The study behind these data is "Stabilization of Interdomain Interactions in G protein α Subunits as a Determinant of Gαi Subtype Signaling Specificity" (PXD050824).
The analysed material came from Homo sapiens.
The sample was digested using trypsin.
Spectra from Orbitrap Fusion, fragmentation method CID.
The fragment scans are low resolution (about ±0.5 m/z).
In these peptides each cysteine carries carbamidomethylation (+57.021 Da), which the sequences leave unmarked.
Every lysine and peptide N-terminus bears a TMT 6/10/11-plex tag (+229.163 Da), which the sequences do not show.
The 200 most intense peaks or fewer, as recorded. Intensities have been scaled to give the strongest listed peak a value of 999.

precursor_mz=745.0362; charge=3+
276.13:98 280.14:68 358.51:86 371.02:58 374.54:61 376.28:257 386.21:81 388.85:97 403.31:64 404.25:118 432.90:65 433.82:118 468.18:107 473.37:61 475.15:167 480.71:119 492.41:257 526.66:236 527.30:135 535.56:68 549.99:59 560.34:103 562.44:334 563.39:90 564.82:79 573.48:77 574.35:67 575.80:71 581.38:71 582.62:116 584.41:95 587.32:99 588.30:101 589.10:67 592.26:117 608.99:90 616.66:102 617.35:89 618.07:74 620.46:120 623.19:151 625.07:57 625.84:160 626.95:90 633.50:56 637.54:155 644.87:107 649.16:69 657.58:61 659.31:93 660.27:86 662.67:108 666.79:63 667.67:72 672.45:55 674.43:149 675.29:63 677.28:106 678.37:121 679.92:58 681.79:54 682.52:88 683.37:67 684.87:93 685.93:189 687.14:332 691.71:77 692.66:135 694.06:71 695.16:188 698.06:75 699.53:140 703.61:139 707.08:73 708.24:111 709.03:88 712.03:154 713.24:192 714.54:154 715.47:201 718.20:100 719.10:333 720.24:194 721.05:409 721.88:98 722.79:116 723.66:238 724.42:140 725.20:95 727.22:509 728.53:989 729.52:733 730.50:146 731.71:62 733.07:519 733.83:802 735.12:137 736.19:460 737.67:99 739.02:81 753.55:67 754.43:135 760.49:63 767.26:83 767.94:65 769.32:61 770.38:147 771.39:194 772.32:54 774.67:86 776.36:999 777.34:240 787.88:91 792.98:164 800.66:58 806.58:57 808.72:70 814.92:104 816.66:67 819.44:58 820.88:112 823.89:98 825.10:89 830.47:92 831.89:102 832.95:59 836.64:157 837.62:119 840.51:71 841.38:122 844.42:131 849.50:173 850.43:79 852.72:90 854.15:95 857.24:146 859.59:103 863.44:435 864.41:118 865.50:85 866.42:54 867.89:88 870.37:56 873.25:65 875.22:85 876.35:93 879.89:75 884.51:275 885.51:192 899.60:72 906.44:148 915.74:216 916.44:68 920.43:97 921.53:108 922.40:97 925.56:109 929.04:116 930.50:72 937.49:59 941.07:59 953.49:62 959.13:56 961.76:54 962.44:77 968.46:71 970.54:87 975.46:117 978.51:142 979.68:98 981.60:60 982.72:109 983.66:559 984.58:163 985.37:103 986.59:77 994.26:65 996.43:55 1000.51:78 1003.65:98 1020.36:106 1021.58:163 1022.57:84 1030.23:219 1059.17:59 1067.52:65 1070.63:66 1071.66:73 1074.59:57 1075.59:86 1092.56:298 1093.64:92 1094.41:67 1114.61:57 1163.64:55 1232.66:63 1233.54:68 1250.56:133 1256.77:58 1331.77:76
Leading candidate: ELDPSLVSANDSPSGMQTR, probability 99%
Modified residues: only the fixed ones | Calculated monoisotopic mass: 2232.0895 Da | Error: -1.2 ppm | Matched intensity: 20% | Species: Homo sapiens | Precursor neutral mass: 2232.087 Da | Stretches of unproven order: E1-D3, P4-S5, P13-S14, G15-M16
Labelled peaks: y7 at 776.36, b7 at 983.66, y8 at 863.44, b9-H2O^2+ at 562.44, y10 at 1092.56, b6 at 884.51, y7 M+1 at 777.34, b18^2+ at 1030.23, b5 at 771.39, b6 M+1 at 885.51, b11^2+ at 685.93, b7 M+1 at 984.58, y12^2+ at 625.84, y9 at 978.51, y12 at 1250.56, y8 M+1 at 864.41, y3 at 404.25, y5 at 592.26, b3 at 587.32, y16^2+ at 823.89, y2 at 276.13, y10 M+1 at 1093.64, y3-H2O or b5^2+ at 386.21, b8 at 1070.63, b5 M+1 at 772.32